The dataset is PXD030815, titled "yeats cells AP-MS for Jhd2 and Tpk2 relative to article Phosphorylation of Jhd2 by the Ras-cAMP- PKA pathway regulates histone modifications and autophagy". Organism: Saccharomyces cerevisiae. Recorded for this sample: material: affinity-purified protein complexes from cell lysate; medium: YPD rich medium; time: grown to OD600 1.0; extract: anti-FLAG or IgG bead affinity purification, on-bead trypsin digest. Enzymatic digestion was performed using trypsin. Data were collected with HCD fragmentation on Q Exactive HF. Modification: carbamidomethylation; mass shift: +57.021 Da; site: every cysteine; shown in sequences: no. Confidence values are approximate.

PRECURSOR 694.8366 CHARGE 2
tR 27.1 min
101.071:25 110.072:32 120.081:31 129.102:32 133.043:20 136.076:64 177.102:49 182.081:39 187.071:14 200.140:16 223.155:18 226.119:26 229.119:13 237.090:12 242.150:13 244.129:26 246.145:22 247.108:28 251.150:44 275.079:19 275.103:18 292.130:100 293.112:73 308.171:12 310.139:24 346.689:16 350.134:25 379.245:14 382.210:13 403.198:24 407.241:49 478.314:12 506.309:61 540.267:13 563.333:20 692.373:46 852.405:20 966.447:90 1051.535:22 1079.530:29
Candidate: HLGVVGECNIQY
Reliability: confident
Molecular formula: C60H93N17O19S | Monoisotopic mass: 1387.6554 Da | Bonds covered: 10 of 11 | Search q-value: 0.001 | Protein match: Multifunctional protein URA2 (URA2, P07259) | Precursor neutral mass: 1387.659 Da
Explained peaks: 101.071 imm. Q | 110.072 imm. H | 133.043 imm. C(cam) | 136.076 imm. Y | 182.081 y1 | 187.071 int. GE | 223.155 a2 | 242.150 int. IQ | 251.150 b2 | 275.079 int. CN | 292.130 y2-18 | 293.112 y2-17 | 308.171 b3 | 310.139 y2 | 346.689 b7^2+ | 379.245 a4 | 407.241 b4 | 478.314 a5 | 506.309 b5 | 540.267 b10^2+ | 563.333 b6 | 692.373 b7 | 852.405 b8 | 966.447 b9 | 1051.535 a10 | 1079.530 b10